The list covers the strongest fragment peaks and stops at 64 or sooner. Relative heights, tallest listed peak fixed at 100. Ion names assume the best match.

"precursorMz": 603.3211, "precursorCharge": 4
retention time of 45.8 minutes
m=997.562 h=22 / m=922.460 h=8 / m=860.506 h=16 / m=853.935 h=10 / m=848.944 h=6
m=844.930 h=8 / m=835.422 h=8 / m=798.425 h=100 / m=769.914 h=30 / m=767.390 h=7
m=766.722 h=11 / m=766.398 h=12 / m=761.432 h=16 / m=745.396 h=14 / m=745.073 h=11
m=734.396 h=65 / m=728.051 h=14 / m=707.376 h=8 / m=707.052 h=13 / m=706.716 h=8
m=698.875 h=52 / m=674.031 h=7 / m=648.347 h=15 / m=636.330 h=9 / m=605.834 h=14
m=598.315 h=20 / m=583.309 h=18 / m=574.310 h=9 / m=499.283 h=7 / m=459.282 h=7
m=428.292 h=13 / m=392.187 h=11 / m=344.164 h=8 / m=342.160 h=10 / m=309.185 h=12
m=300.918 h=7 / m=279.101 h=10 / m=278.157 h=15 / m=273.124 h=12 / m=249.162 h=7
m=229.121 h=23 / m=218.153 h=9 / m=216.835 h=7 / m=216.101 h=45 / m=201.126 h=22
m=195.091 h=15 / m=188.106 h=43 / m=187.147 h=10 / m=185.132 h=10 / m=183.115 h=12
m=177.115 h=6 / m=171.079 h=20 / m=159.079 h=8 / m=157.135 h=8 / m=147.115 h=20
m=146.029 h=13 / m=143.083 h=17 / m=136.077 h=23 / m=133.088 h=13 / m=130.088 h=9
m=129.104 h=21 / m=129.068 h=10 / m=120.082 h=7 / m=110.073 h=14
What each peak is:
mz,ion
147.115,y1 +K
218.153,y2 +A
428.292,y4 +PL
728.051,y19+++
766.398,y20+++ +D
229.121,b2 +ID
392.187,b3 +Y
636.330,b11++
129.104,y1-H2O
130.088,y1-NH3
201.126,a2
110.073,immonium H
136.077,immonium Y
Sequence: IDYIVHQM[Oxidation]ALAGLEQHM[Oxidation]PLAK [0.90]
Theoretical neutral mass: 2409.2185 Da
Error: +15.3 ppm
Intensity explained: 19%
Bonds covered: 7 of 20
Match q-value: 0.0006
Protein match: Aldehyde-alcohol dehydrogenase (CKN69_12380, A0A2R8A1J6)
Residues: 42-62
Protein's organism: Carnobacterium divergens
Measured neutral mass: 2409.255 Da
Residues whose order the peaks leave open: I4-A11, G12-M17, P18-L19
Likely co-fragmented peptide: NTGAAGENVHVILQEMK (3+, m/z 604.32): b2 216.101, b3 273.124, y2 278.157, b4 344.164, y5 648.347, y6 761.432, y7 860.506, y8 997.562

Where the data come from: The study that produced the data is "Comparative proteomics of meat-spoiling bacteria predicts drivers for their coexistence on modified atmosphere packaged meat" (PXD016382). Conditions of this sample: material: bacterial cells; medium: meat simulation medium; time: exponential growth phase. Protein digestion was performed with trypsin. Mass spectrometer Q Exactive HF-X, fragmentation HCD.